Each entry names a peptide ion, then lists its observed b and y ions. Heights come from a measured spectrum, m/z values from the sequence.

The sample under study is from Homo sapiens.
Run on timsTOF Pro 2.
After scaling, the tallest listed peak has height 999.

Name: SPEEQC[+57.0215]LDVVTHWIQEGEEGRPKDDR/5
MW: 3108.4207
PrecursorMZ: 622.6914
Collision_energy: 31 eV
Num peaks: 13
314.135 155 b3
422.225 630 y7²⁺
486.746 357 y8²⁺
571.236 725 b5
579.779 928 y10²⁺
630.321 559 y5
644.300 975 y11²⁺
731.266 797 b6
764.871 392 y13²⁺
857.911 999 y14²⁺
926.440 250 y15²⁺
959.378 844 b8
976.964 155 y16²⁺

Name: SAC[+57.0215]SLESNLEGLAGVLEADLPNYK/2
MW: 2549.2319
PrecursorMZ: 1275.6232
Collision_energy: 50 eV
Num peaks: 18
521.272 999 y4
634.356 114 y5
648.266 386 b6
735.298 488 b7
749.383 568 y6
820.420 227 y7
849.341 114 b8
949.463 114 y8
962.425 114 b9
1062.547 545 y9
1148.489 261 b11
1161.615 272 y10
1218.636 443 y11
1261.573 409 b12
1289.674 386 y12
1332.610 114 b13
1459.779 114 y14
1601.784 511 b16

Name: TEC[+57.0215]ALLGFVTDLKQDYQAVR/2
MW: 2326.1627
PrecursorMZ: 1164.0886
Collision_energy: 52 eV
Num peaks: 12
462.165 227 b4
473.283 500 y4
575.249 976 b5
636.346 250 y5
688.333 250 b6
751.373 295 y6
991.492 931 b9
1092.539 295 b10
1120.611 999 y9
1336.686 636 y11
1435.754 500 y12
1639.844 976 y14

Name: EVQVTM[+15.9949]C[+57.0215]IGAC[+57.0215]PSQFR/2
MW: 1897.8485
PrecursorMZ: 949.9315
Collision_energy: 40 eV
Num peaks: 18
322.187 786 y2
357.177 292 b3
450.246 123 y3
456.245 999 b4
537.278 112 y4
557.293 370 b5
634.331 685 y5
704.328 281 b6
794.361 550 y6
865.398 517 y7
922.420 123 y8
977.443 258 b8
1035.504 382 y9
1105.502 517 b10
1195.535 281 y10
1342.570 123 y11
1443.618 606 y12
1542.686 348 y13

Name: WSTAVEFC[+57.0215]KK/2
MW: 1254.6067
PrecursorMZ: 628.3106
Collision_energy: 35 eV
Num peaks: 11
375.166 185 b3
435.238 906 y3
446.203 370 b4
545.272 999 b5
582.307 204 y4
674.314 740 b6
711.349 888 y5
810.418 703 y6
881.455 204 y7
982.503 906 y8
1069.535 703 y9

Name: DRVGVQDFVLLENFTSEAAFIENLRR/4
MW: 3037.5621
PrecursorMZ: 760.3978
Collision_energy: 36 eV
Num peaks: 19
272.135 154 b2
459.227 263 b8²⁺
527.294 263 b5
621.846 527 b11²⁺
653.349 307 y11²⁺
655.352 307 b6
770.379 417 b7
777.407 999 y13²⁺
816.923 758 b14²⁺
834.429 329 y14²⁺
898.950 241 y15²⁺
917.448 439 b8
947.542 263 y7
955.492 900 y16²⁺
1011.002 263 b18²⁺
1012.034 384 y17²⁺
1016.516 724 b9
1061.568 165 y18²⁺
1242.684 121 b11

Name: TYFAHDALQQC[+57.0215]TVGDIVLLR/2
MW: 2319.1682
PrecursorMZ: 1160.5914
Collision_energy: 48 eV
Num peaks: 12
412.187 890 b3
500.355 383 y4
613.440 315 y5
735.310 150 b6
806.347 493 b7
884.556 643 y8
985.604 150 y9
1047.489 342 b9
1273.693 999 y11
1335.579 137 b11
1436.626 137 b12
1514.836 370 y13

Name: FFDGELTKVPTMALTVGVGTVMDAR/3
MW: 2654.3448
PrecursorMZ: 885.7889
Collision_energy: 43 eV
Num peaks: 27
246.156 327 y2
295.144 413 b2
410.171 365 b3
467.193 567 b4
492.223 451 y4
519.269 96 b9²⁺
591.292 730 y5
596.235 192 b5
618.319 451 b11²⁺
683.839 413 b12²⁺
692.340 413 y6
709.319 567 b6
710.868 403 y14²⁺
719.358 211 b13²⁺
749.361 547 y7
775.900 999 b14²⁺
810.367 202 b7
848.429 240 y8
904.469 125 b17²⁺
905.451 557 y9
1004.519 269 y10
1037.530 739 b9
1105.567 605 y11
1218.651 144 y12
1366.671 96 b12
1437.708 106 b13
1651.840 202 b15

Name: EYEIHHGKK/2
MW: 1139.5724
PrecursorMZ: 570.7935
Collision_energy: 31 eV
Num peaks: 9
293.113 809 b2
332.229 262 y3
422.156 428 b3
469.288 999 y4
535.240 262 b4
606.347 571 y5
672.299 535 b5
719.431 155 y6
848.474 155 y7

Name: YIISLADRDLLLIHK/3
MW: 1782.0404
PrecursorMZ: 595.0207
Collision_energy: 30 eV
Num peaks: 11
277.155 151 b2
284.172 818 y2
397.256 351 y3
477.271 133 b4
504.322 309 y8²⁺
580.819 266 b10²⁺
623.424 164 y5
697.412 182 y12²⁺
753.954 999 y13²⁺
810.496 212 y14²⁺
851.535 61 y7